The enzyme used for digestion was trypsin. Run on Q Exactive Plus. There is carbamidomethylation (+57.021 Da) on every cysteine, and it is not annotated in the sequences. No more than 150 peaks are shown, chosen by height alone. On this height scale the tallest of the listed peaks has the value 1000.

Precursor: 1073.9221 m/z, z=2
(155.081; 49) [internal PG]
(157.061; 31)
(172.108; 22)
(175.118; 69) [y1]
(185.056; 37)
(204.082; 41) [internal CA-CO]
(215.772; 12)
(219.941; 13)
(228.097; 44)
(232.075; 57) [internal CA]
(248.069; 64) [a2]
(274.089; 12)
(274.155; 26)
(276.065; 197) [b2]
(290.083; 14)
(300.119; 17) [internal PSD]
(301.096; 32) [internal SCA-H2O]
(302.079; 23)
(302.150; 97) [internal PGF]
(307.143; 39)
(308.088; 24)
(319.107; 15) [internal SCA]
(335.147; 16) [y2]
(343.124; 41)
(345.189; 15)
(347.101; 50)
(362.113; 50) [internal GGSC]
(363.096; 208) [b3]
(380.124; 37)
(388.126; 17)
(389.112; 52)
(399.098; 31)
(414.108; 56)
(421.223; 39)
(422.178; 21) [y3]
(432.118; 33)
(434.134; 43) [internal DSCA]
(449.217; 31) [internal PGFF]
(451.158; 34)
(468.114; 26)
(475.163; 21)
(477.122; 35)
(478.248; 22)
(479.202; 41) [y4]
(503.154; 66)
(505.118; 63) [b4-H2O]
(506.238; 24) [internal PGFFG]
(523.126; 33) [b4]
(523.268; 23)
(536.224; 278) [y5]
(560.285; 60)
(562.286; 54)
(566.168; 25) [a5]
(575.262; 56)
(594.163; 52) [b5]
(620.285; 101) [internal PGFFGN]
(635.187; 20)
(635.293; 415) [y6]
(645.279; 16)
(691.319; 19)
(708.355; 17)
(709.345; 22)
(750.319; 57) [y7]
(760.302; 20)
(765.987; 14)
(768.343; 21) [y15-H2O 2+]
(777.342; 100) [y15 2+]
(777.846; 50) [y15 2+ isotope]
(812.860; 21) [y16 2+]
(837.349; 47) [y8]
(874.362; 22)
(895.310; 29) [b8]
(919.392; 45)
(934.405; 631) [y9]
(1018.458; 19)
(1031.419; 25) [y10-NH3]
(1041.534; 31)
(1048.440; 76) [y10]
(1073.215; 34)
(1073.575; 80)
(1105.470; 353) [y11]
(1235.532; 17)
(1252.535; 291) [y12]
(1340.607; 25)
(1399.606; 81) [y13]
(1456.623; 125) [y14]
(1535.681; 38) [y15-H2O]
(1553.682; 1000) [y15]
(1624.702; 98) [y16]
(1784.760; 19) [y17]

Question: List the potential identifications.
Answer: {"CDSCAPGFFGNPSDVGGSCR": "confident"}

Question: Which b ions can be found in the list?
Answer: b2, b3, b4, b5 and b8.

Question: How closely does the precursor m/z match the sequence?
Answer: Theory gives m/z 1073.9224; the error is then -0.3 ppm.

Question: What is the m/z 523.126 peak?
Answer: At m/z 523.126 the ion is b4, which denotes the first 4 residues (CDSC), charge 1+.